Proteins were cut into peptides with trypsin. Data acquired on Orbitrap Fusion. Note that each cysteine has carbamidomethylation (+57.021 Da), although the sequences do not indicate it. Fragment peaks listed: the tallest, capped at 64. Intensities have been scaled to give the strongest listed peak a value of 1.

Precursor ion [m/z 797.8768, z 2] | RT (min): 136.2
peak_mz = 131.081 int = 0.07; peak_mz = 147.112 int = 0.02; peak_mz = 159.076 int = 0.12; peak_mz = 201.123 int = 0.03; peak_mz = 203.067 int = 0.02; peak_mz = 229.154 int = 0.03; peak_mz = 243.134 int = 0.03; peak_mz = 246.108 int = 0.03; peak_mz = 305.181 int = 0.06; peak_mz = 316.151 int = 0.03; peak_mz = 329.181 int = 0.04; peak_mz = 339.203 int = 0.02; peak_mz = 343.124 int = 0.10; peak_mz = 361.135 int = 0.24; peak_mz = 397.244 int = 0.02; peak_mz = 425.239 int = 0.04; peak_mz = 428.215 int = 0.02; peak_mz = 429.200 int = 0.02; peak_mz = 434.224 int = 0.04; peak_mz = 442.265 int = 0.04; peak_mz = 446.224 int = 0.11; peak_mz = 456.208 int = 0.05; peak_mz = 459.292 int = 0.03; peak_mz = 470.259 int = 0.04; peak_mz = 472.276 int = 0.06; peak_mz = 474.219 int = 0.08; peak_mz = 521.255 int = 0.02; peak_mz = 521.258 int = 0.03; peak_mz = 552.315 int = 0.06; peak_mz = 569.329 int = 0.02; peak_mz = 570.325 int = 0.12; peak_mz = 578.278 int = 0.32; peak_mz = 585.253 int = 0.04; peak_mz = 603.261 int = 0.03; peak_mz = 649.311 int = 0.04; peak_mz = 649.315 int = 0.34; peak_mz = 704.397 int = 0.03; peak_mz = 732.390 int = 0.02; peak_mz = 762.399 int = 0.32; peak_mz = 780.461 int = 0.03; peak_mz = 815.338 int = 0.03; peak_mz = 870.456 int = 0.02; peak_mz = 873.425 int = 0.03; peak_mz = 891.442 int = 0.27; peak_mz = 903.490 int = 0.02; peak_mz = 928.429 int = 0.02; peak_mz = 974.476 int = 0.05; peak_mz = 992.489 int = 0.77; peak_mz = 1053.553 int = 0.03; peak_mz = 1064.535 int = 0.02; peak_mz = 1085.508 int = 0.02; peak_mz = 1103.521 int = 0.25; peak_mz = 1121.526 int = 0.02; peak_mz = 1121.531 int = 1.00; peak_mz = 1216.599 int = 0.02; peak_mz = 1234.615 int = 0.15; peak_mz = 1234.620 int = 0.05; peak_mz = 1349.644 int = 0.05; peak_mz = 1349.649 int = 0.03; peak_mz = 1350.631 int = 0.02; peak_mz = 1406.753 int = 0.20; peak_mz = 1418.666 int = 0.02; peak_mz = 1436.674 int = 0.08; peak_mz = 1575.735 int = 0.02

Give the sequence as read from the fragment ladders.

A neutral mass of 1593.739 Da follows from the precursor at m/z 797.8768 with charge 2+.

Starting from water plus a proton (19.018), the y series reads from the C-terminus:
y1 147.112: +128.094 = K
y3 305.181: +158.069 = a mass that would fit A + S, or G + T
y4 434.224: +129.043 = E
y5 521.255: +87.031 = S
y6 578.278: +57.023 = G
y7 649.315: +71.037 = A
y8 762.399: +113.084 = L/I
y9 891.442: +129.043 = E
y10 992.489: +101.047 = T
y11 1121.531: +129.042 = E
y12 1234.615: +113.084 = L/I
y13 1349.644: +115.029 = D
y14 1436.674: +87.030 = S
Gap from the last y ion to MH+: 158.07 = a mass that would fit A + S, or G + T

b series (read from the N-terminus; start 1.007, a proton):
b2 159.076: +158.069 = a mass that would fit A + S, or G + T
b3 246.108: +87.032 = S
b4 361.135: +115.027 = D
b5 474.219: +113.084 = L/I
b6 603.261: +129.042 = E

Sequence with mass gaps: <158.069>SDLETELAGSE<158.069>K. Leu and Ile weigh the same, so both are written L.

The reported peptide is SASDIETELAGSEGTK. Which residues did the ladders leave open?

Gap 158.069 -> SA (158.069)
Gap 158.069 -> GT (158.069)
Total: 1593.737 Da calculated, 1593.739 Da from the precursor.

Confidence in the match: 99%
Fragment ions: a2 at 131.081, y1 at 147.112, b2 at 159.076, int SD at 203.067, int IE at 243.134, b3 at 246.108, y3 at 305.181, int SDI at 316.151, int LAGS at 329.181, b4-H2O at 343.124, b4 at 361.135, y4 at 434.224, y9++ at 446.224, b5-H2O at 456.208, b5 at 474.219, y5 at 521.255, y6 at 578.278, b6-H2O at 585.253, b6 at 603.261, y7 at 649.315, y8 at 762.399, b8-H2O at 815.338, y9-H2O at 873.425, y9 at 891.442, b9-H2O at 928.429, y10-H2O at 974.476, y10 at 992.489, y11-H2O at 1103.521, y11 at 1121.531, y12-H2O at 1216.599, y12 at 1234.615, y13 at 1349.644, y14-H2O at 1418.666, y14 at 1436.674